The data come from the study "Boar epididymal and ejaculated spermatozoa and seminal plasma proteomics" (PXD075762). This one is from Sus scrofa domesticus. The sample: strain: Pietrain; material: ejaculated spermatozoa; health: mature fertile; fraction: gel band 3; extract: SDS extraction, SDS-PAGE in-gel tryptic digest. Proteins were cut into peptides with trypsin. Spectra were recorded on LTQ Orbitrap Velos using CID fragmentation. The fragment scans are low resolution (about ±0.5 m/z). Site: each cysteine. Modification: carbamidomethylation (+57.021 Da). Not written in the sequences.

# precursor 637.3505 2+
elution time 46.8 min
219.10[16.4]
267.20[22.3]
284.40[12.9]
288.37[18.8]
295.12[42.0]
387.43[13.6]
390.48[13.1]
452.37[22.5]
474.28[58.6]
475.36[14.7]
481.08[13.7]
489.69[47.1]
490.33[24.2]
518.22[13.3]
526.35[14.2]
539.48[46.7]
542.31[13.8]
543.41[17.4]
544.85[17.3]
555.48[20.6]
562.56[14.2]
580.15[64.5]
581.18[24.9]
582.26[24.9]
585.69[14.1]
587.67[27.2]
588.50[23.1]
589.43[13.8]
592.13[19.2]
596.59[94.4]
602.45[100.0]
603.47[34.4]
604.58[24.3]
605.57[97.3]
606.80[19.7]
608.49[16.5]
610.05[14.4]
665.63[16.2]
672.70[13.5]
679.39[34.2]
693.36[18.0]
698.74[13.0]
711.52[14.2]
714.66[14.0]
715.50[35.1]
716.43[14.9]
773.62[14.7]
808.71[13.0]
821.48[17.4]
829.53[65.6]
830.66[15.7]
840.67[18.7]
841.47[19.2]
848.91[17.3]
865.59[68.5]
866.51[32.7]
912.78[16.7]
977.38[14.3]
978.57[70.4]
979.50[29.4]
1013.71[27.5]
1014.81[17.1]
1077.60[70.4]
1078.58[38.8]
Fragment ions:
* 288.37 = y2 +LR
* 387.43 = y3 +V
* 474.28 = y4 +S
* 602.45 = y5 +Q
* 715.50 = y6 +L
* 829.53 = y7 +N
* 1077.60 = y9 +TM[+15.9949]
* 539.48 = y9²⁺
* 542.31 = b5-NH3
* 475.36 = y4 13C
* 603.47 = y5 13C
* 716.43 = y6 13C
* 830.66 = y7 13C
* 1078.58 = y9 13C
Putative peptide: PVTM[+15.9949]NLQSVLR (99%)
Modifications: oxidation on M4
Elemental formula: C54H96N16O17S
Explained intensity: 30%
Bond coverage: 7 of 10
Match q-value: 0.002
Protein match: Uncharacterized protein (A0A8D0N445)
Species: Sus scrofa
Neutral mass: 1272.686 Da